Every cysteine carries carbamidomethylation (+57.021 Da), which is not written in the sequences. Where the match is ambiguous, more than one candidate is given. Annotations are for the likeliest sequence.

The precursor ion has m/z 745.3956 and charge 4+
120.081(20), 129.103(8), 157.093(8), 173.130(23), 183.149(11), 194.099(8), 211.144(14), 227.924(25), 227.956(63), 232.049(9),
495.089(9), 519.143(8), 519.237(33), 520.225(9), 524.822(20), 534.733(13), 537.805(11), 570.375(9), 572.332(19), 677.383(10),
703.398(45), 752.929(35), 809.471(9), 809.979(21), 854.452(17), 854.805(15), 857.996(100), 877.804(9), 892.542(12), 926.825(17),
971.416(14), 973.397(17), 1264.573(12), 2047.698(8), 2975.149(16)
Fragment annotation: 570.375 y5; 892.542 y8 +PPQ; 524.822 y9++ +R; 703.398 y12++ +GNW; 752.929 y13++ +V; 809.471 y14++ +L; 857.996 y15++ +P; 572.332 y15+++; 877.804 y24+++; 926.825 y25+++ +F; 971.416 b9; 1264.573 b12 +PPV; 173.130 a2; 183.149 int PL-CO; 211.144 int PL; 120.081 imm. F
Potential peptides: {"SIFASAENEPPVPLVGNWRPPQPLKGR, carrying a sodium ion in place of a proton (+21.982 Da) at an undetermined site": "40%"}
Measured neutral mass: 2977.553 Da

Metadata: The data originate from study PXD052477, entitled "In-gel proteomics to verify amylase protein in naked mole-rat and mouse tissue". Species listed for the study: Mus musculus and Heterocephalus glaber. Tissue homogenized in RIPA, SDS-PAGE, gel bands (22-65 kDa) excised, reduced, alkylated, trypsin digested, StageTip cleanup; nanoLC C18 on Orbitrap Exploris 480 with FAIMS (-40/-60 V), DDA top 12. Recorded for this sample: extract: in-gel tryptic digest. Proteins were digested with trypsin. Mass spectrometer Orbitrap Exploris 480, fragmentation HCD.